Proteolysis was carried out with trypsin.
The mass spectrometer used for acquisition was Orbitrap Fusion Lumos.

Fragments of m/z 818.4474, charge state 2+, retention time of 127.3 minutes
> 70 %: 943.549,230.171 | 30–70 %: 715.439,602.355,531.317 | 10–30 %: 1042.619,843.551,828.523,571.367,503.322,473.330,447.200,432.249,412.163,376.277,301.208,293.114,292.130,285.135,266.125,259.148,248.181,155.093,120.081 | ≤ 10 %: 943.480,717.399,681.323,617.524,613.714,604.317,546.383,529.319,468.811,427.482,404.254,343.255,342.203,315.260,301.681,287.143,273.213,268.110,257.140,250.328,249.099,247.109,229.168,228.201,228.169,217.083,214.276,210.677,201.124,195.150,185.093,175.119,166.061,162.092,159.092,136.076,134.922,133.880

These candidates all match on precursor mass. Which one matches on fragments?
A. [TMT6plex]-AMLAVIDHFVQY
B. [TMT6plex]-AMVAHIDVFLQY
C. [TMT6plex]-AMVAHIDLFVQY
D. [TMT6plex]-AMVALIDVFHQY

D, peptide [TMT6plex]-AMVALIDVFHQY. Matching the b and y ions to the spectrum gives 5 for A, 4 for B, 4 for C and 9 for D.

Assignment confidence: secure
Fragment assignments:
m/z 447.200: y3
m/z 301.208: b1
m/z 432.249: b2
m/z 531.317: b3
m/z 602.355: b4
m/z 715.439: b5
m/z 828.523: b6
m/z 943.549: b7
m/z 1042.619: b8
m/z 292.130: y2-H2O
m/z 293.114: y2-NH3
m/z 273.213: a1
m/z 404.254: a2
m/z 503.322: a3
m/z 257.140: int. FH-CO
m/z 266.125: int. HQ
m/z 285.135: int. FH
m/z 342.203: int. LID
m/z 120.081: Imm-F
m/z 136.076: Imm-Y
m/z 230.171: tag ion